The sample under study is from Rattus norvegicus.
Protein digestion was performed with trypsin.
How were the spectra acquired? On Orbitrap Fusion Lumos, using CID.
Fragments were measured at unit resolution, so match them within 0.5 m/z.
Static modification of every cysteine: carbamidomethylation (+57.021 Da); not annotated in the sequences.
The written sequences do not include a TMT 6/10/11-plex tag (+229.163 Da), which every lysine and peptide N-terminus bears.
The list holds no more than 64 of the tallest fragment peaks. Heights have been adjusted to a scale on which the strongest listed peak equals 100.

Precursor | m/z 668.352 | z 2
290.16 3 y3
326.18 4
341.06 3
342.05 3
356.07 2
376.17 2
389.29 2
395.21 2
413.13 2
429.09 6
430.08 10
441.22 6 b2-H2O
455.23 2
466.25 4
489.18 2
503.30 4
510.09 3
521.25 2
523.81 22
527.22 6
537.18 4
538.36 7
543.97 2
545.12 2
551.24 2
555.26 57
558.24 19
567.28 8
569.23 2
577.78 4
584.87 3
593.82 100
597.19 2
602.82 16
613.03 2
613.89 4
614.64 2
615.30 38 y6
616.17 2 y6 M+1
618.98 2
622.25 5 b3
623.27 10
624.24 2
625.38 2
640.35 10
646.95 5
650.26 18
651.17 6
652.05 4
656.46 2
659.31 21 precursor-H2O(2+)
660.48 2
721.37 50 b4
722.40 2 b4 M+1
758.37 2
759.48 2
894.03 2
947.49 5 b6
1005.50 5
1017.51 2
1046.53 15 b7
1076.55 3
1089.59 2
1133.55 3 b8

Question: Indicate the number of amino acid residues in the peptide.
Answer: 10 amino acid residues.

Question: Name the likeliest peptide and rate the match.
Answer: DNYVPEVSAL (prob. 0.99)

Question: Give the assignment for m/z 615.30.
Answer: For m/z 615.30, the assignment is y6: the last 6 residues (PEVSAL), charge 1+.

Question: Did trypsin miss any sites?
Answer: No.